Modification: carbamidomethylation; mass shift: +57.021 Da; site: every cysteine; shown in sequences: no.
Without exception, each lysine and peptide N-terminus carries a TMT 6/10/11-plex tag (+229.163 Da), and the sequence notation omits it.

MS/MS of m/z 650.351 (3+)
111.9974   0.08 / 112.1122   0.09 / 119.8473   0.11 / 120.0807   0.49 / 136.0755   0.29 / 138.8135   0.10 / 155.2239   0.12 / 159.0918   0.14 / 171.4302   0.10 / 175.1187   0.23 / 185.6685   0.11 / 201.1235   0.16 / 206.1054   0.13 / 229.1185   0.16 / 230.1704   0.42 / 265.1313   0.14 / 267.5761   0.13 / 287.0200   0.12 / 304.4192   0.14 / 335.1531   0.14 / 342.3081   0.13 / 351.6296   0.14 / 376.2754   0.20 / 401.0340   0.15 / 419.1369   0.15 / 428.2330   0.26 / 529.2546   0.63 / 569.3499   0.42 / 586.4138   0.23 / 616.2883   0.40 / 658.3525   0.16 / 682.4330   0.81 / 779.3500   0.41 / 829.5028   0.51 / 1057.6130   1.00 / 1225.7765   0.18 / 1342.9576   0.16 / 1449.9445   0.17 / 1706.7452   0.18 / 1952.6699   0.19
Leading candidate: PLELFLDLYSPPCR [99%]
Modifications: only the fixed ones | Chemical formula: C88[13C]4H142N19[15N]O24S | Theoretical neutral mass: 1948.0331 Da | Protein's organism: Felis catus | Observed mass: 1948.031 Da | Stretches of unproven order: P1-E3, L6-D7
Explained peaks:
111.9974   0.08 (unknown) / 112.1122   0.09 (unknown) / 119.8473   0.11 (unknown) / 120.0807   0.49 (F immonium) / 136.0755   0.29 (Y immonium) / 138.8135   0.10 (unknown) / 155.2239   0.12 (unknown) / 159.0918   0.14 (unknown) / 171.4302   0.10 (unknown) / 175.1187   0.23 (y1+) / 185.6685   0.11 (unknown) / 201.1235   0.16 (int LD-CO) / 206.1054   0.13 (unknown) / 229.1185   0.16 (int LD) / 230.1704   0.42 (intact tag) / 265.1313   0.14 (y4++) / 267.5761   0.13 (unknown) / 287.0200   0.12 (unknown) / 304.4192   0.14 (unknown) / 335.1531   0.14 (y2+) / 342.3081   0.13 (unknown) / 351.6296   0.14 (unknown) / 376.2754   0.20 (unknown) / 401.0340   0.15 (unknown) / 419.1369   0.15 (unknown) / 428.2330   0.26 (unknown) / 529.2546   0.63 (y4+) / 569.3499   0.42 (b3+) / 586.4138   0.23 (unknown) / 616.2883   0.40 (y5+) / 658.3525   0.16 (unknown) / 682.4330   0.81 (b4+) / 779.3500   0.41 (y6+) / 829.5028   0.51 (b5+) / 1057.6130   1.00 (b7+) / 1225.7765   0.18 (unknown) / 1342.9576   0.16 (unknown) / 1449.9445   0.17 (unknown) / 1706.7452   0.18 (unknown) / 1952.6699   0.19 (unknown)

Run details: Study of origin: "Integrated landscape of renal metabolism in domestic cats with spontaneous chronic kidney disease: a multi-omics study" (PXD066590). The specimen is from Felis catus. The sample: material: kidney medulla. Proteins were cut into peptides with trypsin. Recorded on Orbitrap Fusion Lumos.